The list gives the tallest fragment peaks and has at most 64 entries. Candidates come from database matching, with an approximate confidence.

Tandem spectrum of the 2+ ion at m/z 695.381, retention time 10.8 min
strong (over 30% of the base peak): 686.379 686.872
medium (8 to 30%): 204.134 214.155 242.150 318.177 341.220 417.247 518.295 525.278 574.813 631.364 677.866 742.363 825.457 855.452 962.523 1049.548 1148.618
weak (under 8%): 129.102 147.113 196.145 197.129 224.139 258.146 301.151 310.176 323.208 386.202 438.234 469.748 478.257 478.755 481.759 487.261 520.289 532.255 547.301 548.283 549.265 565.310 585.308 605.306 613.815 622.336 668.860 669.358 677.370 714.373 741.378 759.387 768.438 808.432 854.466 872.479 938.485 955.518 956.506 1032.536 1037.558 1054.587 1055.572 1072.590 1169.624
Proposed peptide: QLVSHGHITVNGK
Chance of being right: 90%
Modified residues: none
Chemical formula: C60H100N20O18
Explained intensity: 80%
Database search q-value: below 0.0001
Peak annotations: 147.113 [y_1] | 204.134 [y_2] | 318.177 [y_3] | 417.247 [y_4] | 518.295 [y_5] | 768.438 [y_7] | 825.457 [y_8] | 962.523 [y_9] | 481.759 [y_9++] | 1049.548 [y_10] | 525.278 [y_10++] | 1148.618 [y_11] | 574.813 [y_11++] | 242.150 [b_2] | 341.220 [b_3] | 565.310 [b_5] | 622.336 [b_6] | 759.387 [b_7] | 872.479 [b_8] | 487.261 [b_9++] | 1072.590 [b_10] | 129.102 [y_1-H2O] | 301.151 [y_3-NH3] | 808.432 [y_8-NH3] | 224.139 [b_2-H2O] | 323.208 [b_3-H2O] | 547.301 [b_5-H2O] | 548.283 [b_5-NH3] | 605.306 [b_6-NH3] | 741.378 [b_7-H2O] | 742.363 [b_7-NH3] | 854.466 [b_8-H2O] | 855.452 [b_8-NH3] | 955.518 [b_9-H2O] | 478.257 [b_9-H2O++] | 478.755 [b_9-NH3++] | 1054.587 [b_10-H2O] | 1055.572 [b_10-NH3] | 585.308 [b_11-NH3++] | 613.815 [b_12-NH3++] | 214.155 [a_2] | 686.379 [precursor-H2O++] | 686.872 [precursor-NH3++]

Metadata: Sample organism: Akkermansia muciniphila ATCC BAA-835. The sample: strain: MucT (ATCC BAA-835); material: cells; medium: basal medium; treatment: vehicle control; time: 12 h. Enzyme: trypsin. The instrument in this experiment was Orbitrap Exploris 480; ions were fragmented by HCD.